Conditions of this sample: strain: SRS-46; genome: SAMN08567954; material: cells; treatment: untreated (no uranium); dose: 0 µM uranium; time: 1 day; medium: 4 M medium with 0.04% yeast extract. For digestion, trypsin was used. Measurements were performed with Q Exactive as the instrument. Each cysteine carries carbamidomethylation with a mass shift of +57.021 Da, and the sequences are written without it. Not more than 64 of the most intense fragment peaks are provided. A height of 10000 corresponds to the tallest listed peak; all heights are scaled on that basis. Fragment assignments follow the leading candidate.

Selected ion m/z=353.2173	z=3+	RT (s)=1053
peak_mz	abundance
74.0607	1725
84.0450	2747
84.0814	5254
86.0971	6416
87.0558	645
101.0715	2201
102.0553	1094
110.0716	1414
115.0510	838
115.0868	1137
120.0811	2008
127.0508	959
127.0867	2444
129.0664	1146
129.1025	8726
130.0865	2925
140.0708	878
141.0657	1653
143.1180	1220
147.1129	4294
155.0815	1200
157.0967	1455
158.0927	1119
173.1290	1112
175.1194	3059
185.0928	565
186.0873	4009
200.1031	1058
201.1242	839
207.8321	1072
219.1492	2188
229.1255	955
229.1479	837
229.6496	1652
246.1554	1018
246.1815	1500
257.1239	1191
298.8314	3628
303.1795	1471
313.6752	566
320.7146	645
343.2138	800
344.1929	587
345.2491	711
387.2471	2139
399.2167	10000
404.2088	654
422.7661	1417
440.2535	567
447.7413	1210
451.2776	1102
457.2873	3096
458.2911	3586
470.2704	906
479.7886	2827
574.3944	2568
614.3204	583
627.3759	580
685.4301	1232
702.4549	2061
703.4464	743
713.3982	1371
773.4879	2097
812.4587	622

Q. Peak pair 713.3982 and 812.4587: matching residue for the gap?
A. Delta = 99.0605; match: valine (V) (residue mass 99.0684).

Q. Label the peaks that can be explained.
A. 147.1129 y1 +K, 74.0607 y1^2, 246.1815 y2 +V, 345.2491 y3 +V, 173.1290 y3^2, 574.3944 y5 +TK, 702.4549 y6 +Q, 773.4879 y7 +A, 387.2471 y7^2, 422.7661 y8^2 +A, 451.2776 y9^2 +G, 479.7886 y10^2 +G, 157.0967 b2 +VG, 713.3982 b8, 812.4587 b9 +V, 130.0865 y1-NH3, 685.4301 y6-NH3, 343.2138 y6-NH3^2, 129.1025 a2, 186.0873 int(GGA), 200.1031 int(GAA), 257.1239 int(GGAA), 84.0450 Imm-Q-NH3, 84.0814 Imm-K-NH3, 101.0715 Imm-Q

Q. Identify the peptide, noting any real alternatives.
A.
1. VGGAAQTKVVK (secure, 99%)

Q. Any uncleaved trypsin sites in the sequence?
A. 1 (after K8).

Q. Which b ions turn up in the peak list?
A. b2, b8 and b9.

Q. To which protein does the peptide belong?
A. ATP synthase subunit alpha (atpA, A0AA88ZC54, Burkholderia cepacia), residues 377 to 387 (not unique: other genes encoding it, 1).